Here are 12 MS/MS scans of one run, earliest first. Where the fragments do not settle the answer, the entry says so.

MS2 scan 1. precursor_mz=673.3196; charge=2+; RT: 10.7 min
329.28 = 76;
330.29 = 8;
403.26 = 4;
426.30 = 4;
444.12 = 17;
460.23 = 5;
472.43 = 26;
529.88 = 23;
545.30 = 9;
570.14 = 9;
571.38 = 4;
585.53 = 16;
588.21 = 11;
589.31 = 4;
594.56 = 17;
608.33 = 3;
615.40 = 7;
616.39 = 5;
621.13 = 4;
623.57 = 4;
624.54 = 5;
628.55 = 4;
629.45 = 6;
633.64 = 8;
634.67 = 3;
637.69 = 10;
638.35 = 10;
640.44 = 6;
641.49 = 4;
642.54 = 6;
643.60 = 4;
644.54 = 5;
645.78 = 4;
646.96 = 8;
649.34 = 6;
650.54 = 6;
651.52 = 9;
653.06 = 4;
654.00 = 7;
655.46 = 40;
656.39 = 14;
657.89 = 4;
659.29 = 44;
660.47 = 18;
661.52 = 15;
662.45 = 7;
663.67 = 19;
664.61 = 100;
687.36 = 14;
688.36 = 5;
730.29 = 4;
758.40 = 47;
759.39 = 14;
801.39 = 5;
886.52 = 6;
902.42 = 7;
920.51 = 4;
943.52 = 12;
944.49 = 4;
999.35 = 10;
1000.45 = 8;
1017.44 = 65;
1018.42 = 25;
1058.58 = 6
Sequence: ASEDGKVNTN(deam)GPR (prob. 0.99)
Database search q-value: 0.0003
What each peak is: {"329.28": "y3", "403.26": "b4", "426.30": "y4-H2O", "444.12": "y4 or y8^2+", "460.23": "b5", "472.43": "y9^2+", "529.88": "y10^2+", "545.30": "y5", "588.21": "b6", "589.31": "b6 iso1", "594.56": "y11^2+", "659.29": "y6", "660.47": "y6 iso1", "664.61": "p-H2O^2+", "687.36": "b7", "688.36": "b7 iso1", "758.40": "y7", "759.39": "y7 iso1", "801.39": "b8", "886.52": "y8", "902.42": "b9", "943.52": "y9", "944.49": "y9 iso1", "1017.44": "b10", "1018.42": "b10 iso1", "1058.58": "y10"}

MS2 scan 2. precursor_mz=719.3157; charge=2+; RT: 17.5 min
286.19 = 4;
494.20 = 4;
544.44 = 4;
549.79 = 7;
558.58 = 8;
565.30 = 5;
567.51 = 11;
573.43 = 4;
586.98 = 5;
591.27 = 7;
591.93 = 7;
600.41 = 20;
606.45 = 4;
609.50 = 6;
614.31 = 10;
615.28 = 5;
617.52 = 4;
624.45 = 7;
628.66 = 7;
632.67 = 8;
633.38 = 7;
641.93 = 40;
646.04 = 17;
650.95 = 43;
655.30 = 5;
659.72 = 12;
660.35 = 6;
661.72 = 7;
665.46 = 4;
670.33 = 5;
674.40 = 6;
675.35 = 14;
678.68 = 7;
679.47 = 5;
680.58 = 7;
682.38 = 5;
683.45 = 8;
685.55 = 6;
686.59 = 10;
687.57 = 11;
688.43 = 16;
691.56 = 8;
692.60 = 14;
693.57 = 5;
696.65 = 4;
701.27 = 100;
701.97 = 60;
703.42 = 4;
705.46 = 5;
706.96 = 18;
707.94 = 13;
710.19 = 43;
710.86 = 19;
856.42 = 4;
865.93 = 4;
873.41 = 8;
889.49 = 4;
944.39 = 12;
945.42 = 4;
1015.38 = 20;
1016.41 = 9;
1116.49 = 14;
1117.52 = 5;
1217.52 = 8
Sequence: YHAGSGDGGAAATTTT (prob. 0.99)
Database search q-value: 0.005
Termini: one end was not made by the enzyme
What each peak is: {"494.20": "y5", "565.30": "y6", "650.95": "b15-H2O^2+", "659.72": "b15^2+", "660.35": "a7", "670.33": "b7-H2O", "675.35": "y8-H2O", "688.43": "b7", "710.19": "p-H2O^2+", "873.41": "b10", "944.39": "b11", "945.42": "b11 iso1", "1015.38": "b12", "1016.41": "b12 iso1", "1116.49": "b13", "1117.52": "b13 iso1", "1217.52": "b14"}

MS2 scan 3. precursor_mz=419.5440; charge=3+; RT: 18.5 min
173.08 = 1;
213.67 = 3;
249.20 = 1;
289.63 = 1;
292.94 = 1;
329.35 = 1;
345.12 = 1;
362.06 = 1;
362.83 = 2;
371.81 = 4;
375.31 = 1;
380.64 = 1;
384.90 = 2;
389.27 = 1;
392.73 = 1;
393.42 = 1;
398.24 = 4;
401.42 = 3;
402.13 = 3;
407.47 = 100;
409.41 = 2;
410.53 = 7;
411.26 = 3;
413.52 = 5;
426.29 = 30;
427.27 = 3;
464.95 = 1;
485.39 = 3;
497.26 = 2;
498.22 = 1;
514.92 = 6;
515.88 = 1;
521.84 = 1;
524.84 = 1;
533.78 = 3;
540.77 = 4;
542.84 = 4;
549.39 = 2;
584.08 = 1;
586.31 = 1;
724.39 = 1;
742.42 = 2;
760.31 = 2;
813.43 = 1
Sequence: ATAEAAASSAPPGR (prob. 0.99)
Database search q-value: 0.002
Termini: one end was not made by the enzyme
What each peak is: {"398.24": "y9-H2O^2+", "407.47": "y9^2+", "426.29": "y4", "427.27": "y4 iso1", "542.84": "y12^2+", "742.42": "y8"}

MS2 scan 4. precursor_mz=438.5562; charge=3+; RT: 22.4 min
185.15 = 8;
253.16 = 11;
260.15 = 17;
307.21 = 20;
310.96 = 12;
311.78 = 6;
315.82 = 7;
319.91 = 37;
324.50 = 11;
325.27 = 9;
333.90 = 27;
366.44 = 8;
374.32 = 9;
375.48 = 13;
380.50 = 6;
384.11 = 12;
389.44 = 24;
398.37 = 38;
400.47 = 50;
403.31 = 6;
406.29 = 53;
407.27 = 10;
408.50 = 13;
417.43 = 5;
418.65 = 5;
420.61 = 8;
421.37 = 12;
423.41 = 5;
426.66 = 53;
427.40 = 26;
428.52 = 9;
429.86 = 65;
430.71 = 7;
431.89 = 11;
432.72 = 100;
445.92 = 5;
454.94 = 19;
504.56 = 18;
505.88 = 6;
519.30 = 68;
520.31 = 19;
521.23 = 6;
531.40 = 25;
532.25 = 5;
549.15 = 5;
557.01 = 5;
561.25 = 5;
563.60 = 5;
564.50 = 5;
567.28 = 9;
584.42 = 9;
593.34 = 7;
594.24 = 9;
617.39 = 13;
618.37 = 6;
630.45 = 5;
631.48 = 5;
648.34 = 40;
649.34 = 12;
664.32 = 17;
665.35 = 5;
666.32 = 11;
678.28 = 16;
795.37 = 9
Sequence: no peptide assigned

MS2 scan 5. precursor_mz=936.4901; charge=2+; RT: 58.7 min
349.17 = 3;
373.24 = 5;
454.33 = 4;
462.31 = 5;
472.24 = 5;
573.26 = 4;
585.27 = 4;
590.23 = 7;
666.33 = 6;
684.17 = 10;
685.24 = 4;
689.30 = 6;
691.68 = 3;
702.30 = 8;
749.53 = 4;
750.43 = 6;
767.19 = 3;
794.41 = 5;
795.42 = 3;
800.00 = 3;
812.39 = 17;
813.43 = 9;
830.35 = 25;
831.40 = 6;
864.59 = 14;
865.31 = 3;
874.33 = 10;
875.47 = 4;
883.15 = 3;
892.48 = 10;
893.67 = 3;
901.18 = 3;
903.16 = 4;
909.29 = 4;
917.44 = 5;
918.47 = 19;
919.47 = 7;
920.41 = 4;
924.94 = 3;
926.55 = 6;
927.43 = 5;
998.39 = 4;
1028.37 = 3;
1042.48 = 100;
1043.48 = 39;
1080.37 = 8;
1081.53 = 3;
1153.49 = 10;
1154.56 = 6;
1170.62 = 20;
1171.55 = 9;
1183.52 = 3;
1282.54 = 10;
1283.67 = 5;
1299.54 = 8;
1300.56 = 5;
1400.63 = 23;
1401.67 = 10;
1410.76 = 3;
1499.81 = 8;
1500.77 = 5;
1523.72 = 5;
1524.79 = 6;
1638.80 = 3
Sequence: TTAVVTEQPAGQVQLN(deam)SK (prob. 0.98)
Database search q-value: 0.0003
What each peak is: {"349.17": "y3", "373.24": "b4", "454.33": "b5-H2O", "462.31": "y4", "472.24": "b5", "590.23": "y5", "684.17": "b7-H2O", "689.30": "y6", "702.30": "b7", "750.43": "y14^2+", "800.00": "y15^2+", "812.39": "b8-H2O", "813.43": "b8-H2O iso1", "830.35": "b8", "831.40": "b8 iso1", "874.33": "y8", "875.47": "y8 iso1", "998.39": "b10", "1042.48": "y10", "1043.48": "y10 iso1", "1153.49": "y11-NH3", "1154.56": "y11-NH3 iso1", "1170.62": "y11", "1171.55": "y11 iso1", "1183.52": "b12", "1282.54": "b13 or y12-NH3", "1299.54": "y12", "1300.56": "y12 iso1", "1400.63": "y13", "1401.67": "y13 iso1", "1410.76": "b14", "1499.81": "y14", "1500.77": "y14 iso1", "1523.72": "b15", "1524.79": "b15 iso1", "1638.80": "b16"}

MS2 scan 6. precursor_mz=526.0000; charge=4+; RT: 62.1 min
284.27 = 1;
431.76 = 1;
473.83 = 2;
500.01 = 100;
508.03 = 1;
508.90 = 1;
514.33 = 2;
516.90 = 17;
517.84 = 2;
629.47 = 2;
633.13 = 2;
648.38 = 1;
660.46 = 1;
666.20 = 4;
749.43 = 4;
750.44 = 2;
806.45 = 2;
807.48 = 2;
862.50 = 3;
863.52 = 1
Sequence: unassigned

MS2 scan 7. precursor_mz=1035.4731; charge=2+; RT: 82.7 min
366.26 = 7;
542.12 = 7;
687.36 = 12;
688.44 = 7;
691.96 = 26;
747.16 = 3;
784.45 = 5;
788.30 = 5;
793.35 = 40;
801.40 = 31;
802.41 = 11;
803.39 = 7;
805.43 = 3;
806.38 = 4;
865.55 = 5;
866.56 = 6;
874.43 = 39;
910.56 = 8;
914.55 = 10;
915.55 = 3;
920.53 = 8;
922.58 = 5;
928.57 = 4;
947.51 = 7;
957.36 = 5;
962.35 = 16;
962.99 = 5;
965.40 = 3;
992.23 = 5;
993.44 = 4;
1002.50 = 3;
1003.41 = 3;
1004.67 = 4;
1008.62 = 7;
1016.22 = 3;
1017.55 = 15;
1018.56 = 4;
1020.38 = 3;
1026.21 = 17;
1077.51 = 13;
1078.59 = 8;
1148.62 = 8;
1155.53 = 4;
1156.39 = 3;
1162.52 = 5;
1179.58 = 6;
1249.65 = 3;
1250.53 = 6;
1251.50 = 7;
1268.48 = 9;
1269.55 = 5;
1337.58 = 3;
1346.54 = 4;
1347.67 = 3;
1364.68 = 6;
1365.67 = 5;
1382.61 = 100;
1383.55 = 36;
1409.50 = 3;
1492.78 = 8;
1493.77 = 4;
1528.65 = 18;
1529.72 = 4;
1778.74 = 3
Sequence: QIDESSC(cam)TAYINPNELSK picked at isotope +1 (prob. 0.90)
What each peak is: {"687.36": "y6", "688.44": "y6 iso1", "784.45": "y7-NH3", "801.40": "y7", "802.41": "y7 iso1", "914.55": "y8 or y16^2+", "1026.21": "p-H2O^2+", "1077.51": "y9", "1078.59": "y9 iso1", "1148.62": "y10", "1155.53": "b10", "1156.39": "b10 iso1", "1249.65": "y11", "1250.53": "b11-H2O", "1251.50": "b11-NH3", "1268.48": "b11", "1269.55": "b11 iso1", "1364.68": "b12-H2O", "1382.61": "b12", "1383.55": "b12 iso1"}

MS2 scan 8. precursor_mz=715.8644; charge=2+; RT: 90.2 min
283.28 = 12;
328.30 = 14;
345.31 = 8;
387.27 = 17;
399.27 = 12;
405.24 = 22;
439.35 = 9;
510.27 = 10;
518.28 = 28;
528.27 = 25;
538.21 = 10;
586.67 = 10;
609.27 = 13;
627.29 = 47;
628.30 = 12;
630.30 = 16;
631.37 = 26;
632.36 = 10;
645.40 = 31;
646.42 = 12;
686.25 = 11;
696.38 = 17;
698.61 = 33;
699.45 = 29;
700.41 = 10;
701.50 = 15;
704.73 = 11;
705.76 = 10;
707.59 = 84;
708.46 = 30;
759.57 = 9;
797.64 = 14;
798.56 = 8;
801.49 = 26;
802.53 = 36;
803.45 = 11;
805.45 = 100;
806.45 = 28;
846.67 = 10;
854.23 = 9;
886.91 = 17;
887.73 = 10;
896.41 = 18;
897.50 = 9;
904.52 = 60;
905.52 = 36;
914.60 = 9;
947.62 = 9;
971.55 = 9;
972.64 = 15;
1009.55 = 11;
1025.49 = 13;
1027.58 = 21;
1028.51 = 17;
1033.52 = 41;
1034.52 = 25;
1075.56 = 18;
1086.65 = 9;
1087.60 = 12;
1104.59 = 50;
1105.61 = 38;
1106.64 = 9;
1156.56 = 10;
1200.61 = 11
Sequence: ASDAN(deam)GITQNLLGR (prob. 0.60)
What each peak is: {"345.31": "y3", "630.30": "b7", "801.49": "y7", "914.60": "y8", "971.55": "y9", "1086.65": "y10 or b11"}

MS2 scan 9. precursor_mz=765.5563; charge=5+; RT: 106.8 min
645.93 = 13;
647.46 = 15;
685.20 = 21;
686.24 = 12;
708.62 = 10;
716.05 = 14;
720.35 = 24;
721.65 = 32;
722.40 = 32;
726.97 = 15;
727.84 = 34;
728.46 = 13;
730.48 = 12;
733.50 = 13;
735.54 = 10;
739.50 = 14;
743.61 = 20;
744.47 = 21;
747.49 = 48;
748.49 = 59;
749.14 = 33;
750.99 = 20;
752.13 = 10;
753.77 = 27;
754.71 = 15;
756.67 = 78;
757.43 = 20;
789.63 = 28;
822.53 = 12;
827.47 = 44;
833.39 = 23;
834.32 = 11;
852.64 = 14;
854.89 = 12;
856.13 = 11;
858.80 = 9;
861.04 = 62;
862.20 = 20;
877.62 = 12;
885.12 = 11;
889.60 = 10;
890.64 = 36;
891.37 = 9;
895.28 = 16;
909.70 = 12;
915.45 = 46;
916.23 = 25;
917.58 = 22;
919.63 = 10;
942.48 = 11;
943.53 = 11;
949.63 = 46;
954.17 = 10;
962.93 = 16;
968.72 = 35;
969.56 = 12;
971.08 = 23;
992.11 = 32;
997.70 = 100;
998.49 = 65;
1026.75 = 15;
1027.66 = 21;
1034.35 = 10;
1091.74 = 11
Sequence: GGKYDQAISC(cam)YTNAIQIC(cam)PEGDKESLSTFYHNR picked at isotope +1 (prob. 0.45); GGKYDQAISC(cam)YTNAIQIC(cam)PEGDKESLSTFYHN(deam)R (prob. 0.10)
A deamidated peptide is hard to tell from a heavier isotope of the unmodified one.
What each peak is (best match): {"720.35": "b7", "727.84": "y18^3+", "833.39": "b8", "834.32": "b8 iso1", "861.04": "y22^3+", "890.64": "y15^2+", "915.45": "y23^3+", "942.48": "b17^2+", "968.72": "y24^3+", "997.70": "y25^3+"}

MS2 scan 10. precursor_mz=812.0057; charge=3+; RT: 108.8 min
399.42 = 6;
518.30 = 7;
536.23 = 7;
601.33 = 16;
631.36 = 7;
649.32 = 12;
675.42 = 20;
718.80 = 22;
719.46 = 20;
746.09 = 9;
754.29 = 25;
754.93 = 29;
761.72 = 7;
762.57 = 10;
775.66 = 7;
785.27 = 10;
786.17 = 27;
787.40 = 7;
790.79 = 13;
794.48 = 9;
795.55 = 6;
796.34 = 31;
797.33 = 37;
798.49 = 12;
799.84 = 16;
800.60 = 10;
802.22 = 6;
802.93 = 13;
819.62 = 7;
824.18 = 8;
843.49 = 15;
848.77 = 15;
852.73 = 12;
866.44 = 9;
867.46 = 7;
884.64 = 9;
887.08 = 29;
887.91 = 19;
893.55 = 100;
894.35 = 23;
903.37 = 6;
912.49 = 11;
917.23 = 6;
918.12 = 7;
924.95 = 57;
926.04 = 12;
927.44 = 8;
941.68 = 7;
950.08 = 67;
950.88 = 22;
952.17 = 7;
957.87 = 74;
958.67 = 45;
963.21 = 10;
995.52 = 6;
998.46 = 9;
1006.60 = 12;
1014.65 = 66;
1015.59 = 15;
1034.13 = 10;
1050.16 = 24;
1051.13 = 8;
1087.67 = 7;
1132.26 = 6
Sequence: GDYSLLFMASDDNGNTAMC(cam)HSK (prob. 0.90)
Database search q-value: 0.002
Termini: one end was not made by the enzyme
What each peak is: {"518.30": "b5-H2O", "536.23": "b5", "631.36": "b6-H2O", "649.32": "b6", "675.42": "y12^2+", "718.80": "y13^2+", "754.29": "y14^2+", "796.34": "b7", "887.08": "b17^2+", "893.55": "y16^2+", "927.44": "b8", "950.08": "y17^2+", "998.46": "b9", "1006.60": "y18^2+", "1050.16": "y19^2+"}

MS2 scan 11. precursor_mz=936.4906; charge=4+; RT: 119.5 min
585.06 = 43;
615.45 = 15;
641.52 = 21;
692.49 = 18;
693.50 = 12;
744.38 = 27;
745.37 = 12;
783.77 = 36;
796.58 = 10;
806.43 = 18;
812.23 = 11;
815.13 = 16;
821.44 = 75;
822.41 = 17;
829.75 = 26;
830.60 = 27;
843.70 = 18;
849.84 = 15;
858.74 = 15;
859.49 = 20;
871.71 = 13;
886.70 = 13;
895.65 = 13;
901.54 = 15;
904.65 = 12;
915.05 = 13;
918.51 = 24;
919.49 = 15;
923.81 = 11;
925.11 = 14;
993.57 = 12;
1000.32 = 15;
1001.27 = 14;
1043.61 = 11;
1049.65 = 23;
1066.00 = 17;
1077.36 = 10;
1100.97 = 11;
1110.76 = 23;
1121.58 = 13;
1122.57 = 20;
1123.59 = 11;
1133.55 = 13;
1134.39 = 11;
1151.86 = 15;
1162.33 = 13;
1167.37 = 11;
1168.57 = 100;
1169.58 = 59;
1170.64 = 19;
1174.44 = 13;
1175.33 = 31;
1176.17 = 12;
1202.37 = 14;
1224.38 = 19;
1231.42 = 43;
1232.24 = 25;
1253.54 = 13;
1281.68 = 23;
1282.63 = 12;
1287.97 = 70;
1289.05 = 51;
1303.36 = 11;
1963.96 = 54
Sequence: IKPGSMGKPAPGIDLEIVDEEGNILPNNVEGNVGLR picked at isotope +1 (prob. 0.45); IKPGSMGKPAPGIDLEIVDEEGNILPNN(deam)VEGNVGLR (prob. 0.15); IKPGSMGKPAPGIDLEIVDEEGN(deam)ILPNNVEGNVGLR (prob. 0.15); IKPGSMGKPAPGIDLEIVDEEGNILPN(deam)NVEGNVGLR (prob. 0.10)
A deamidated peptide is hard to tell from a heavier isotope of the unmodified one.
What each peak is (best match): {"585.06": "y11^2+", "615.45": "y6", "641.52": "y12^2+", "744.38": "y7", "745.37": "y7 iso1", "783.77": "b23^3+ or y15^2+", "796.58": "b16^2+", "821.44": "b24^3+", "843.70": "y8", "1000.32": "b29^3+", "1043.61": "y30^3+ or b30^3+", "1121.58": "b12", "1133.55": "b33^3+", "1168.57": "y11", "1169.58": "y11 iso1", "1174.44": "b23^2+", "1231.42": "b24^2+", "1281.68": "y12", "1282.63": "y12 iso1", "1287.97": "b25^2+"}

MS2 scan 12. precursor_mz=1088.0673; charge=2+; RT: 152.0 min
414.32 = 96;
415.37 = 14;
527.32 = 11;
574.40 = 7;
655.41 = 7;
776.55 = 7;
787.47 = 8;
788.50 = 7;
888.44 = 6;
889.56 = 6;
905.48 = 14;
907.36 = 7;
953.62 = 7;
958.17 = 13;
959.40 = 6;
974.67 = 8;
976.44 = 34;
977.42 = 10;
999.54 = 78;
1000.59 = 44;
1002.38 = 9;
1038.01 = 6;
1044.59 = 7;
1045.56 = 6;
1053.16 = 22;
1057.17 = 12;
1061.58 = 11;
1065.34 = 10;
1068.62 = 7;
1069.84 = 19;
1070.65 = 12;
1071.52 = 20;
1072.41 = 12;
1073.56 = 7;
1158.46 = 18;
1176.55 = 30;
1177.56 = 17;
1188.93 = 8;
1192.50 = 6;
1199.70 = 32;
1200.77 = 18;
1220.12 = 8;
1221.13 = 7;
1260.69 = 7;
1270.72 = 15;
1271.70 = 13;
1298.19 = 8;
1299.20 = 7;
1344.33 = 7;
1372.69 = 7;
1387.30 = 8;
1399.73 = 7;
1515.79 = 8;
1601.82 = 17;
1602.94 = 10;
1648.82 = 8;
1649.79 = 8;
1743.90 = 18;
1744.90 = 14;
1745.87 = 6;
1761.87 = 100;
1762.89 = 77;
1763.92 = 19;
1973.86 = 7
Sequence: SPFEISDEALSPDFLIPIGK (prob. 0.90)
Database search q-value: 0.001
Termini: one end was not made by the enzyme
What each peak is: {"414.32": "y4", "415.37": "y4 iso1", "527.32": "y5", "574.40": "b5", "776.55": "b7", "787.47": "y7", "888.44": "b8-NH3", "905.48": "b8", "976.44": "b9", "977.42": "b9 iso1", "999.54": "y9", "1000.59": "y9 iso1", "1044.59": "y19^2+", "1061.58": "a10", "1068.62": "y10-H2O", "1071.52": "b10-H2O", "1072.41": "b10-H2O iso1", "1158.46": "b11-H2O", "1176.55": "b11", "1177.56": "b11 iso1", "1199.70": "y11", "1200.77": "y11 iso1", "1270.72": "y12", "1271.70": "y12 iso1", "1399.73": "y13", "1601.82": "y15", "1602.94": "y15 iso1", "1648.82": "b15", "1649.79": "b15 iso1", "1743.90": "b16-H2O", "1744.90": "b16-H2O iso1", "1761.87": "b16", "1762.89": "b16 iso1"}

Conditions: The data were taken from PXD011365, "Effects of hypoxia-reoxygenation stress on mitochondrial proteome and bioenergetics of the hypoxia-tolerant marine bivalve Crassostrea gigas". Sampled organism(s): Magallana gigas. Sample conditions: material: gill mitochondria; extract: phosphoprotein-enriched mitochondrial proteins. Digest: trypsin. Fragmentation technique: CID. Fragment m/z values are accurate only to about 0.5.